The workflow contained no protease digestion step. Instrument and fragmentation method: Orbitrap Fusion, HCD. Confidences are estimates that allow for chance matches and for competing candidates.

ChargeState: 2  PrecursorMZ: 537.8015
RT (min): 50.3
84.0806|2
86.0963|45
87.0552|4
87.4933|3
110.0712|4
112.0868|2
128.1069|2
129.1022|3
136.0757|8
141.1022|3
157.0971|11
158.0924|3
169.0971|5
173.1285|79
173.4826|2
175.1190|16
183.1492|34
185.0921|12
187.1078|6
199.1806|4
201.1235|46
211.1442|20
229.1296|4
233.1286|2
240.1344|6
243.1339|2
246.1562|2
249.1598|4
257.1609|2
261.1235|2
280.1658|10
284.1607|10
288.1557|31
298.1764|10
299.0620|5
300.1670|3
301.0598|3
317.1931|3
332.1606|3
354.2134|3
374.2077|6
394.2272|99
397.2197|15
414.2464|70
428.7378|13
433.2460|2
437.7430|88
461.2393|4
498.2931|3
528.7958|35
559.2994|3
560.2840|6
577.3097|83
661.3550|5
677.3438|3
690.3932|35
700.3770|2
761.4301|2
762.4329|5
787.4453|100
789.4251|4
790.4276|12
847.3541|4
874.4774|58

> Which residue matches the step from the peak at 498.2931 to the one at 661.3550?
The gap is 163.0619, which matches tyrosine (Y), residue mass 163.0633.

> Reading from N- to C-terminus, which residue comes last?
R, that is, arginine.

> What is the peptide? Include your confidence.
1. SLSPIYPAAR [0.99]

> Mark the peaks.
175.1190	y1 +R
246.1562	y2 +A
317.1931	y3 +A
414.2464	y4 +P
577.3097	y5 +Y
690.3932	y6 +I
787.4453	y7 +P
394.2272	y7++
874.4774	y8 +S
437.7430	y8++
201.1235	b2 +SL
288.1557	b3 +S
498.2931	b5 +PI
661.3550	b6 +Y
158.0924	y1-NH3
229.1296	y2-NH3
300.1670	y3-NH3
397.2197	y4-NH3
560.2840	y5-NH3
428.7378	y8-H2O++
173.1285	a2
528.7958	p-H2O++
141.1022	internal-PA-CO
157.0971	internal-SP-CO
169.0971	internal-PA
183.1492	internal-PI-CO
185.0921	internal-SP
211.1442	internal-PI
233.1286	internal-YP-CO
240.1344	internal-PAA
261.1235	internal-YP
280.1658	internal-LSP-H2O
298.1764	internal-LSP
332.1606	internal-YPA
374.2077	internal-PIY
461.2393	internal-SPIY
86.0963	L/I immonium
112.0868	R-NH3 immonium
136.0757	Y immonium